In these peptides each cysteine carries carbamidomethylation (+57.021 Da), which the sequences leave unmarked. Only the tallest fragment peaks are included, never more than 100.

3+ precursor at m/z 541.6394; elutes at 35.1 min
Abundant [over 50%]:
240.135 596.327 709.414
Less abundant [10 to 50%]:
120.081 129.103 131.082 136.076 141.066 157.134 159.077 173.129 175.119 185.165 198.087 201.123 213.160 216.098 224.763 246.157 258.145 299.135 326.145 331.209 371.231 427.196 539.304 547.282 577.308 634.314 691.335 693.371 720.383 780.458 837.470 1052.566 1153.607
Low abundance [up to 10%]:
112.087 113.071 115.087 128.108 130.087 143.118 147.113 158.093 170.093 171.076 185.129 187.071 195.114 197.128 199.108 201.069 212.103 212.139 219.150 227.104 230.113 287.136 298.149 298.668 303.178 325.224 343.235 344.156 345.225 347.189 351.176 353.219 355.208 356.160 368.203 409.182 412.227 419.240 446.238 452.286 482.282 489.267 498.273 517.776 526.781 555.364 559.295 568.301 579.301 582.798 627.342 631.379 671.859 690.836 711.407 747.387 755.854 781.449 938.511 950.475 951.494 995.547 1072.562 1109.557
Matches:
#1 GTVLVTGGTGALGGHVAR (near certain)
Modifications: none
Theoretical neutral mass: 1621.8900 Da
Mass error: +3.9 ppm
What each peak is: R-NH3 immonium 112.087, a2 131.082, b2-H2O 141.066, y1-NH3 158.093, b2 159.077, int(TV-CO) 173.129, y1 175.119, int(VL-CO) 185.165, int(TGG-H2O) 198.087, int(TV) 201.123, int(TGA-H2O) 212.103, int(VL) 213.160, int(TGG) 216.098, int(TGA) 230.113, b3-H2O 240.135, y2 246.157, b3 258.145, int(GTGA) 287.136, y6++ 298.668, a4 343.235, y3 345.225, int(GGHV) 351.176, b4-H2O 353.219, y7++ 355.208, b4 371.231, y9++ 419.240, b5-H2O 452.286, y4 482.282, y11-H2O++ 489.267, y11++ 498.273, y12-H2O++ 517.776, y12++ 526.781, y5 539.304, y13-H2O++ 568.301, y13++ 577.308, y6-NH3 579.301, y6 596.327, y7 709.414, y8 780.458, y9 837.470, y10 938.511, y11 995.547, y12 1052.566, y13 1153.607
Probably co-isolated: ALPNRPVEISTDGVR, 3+, precursor 541.97. Ions: b2 185.129, y3 331.209, y4 446.238, y5 547.282, y6 634.314, y10 1072.562

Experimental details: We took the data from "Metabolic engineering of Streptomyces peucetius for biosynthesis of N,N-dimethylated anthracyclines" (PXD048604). The sample under study is from Streptomyces peucetius subsp. caesius. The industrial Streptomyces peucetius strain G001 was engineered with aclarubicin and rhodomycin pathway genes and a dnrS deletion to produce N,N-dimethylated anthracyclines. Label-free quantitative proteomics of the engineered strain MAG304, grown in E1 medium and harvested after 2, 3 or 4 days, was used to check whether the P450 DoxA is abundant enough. Protease for the digest: trypsin. The peptide ions were fragmented by HCD; the mass spectrometer was Q Exactive HF.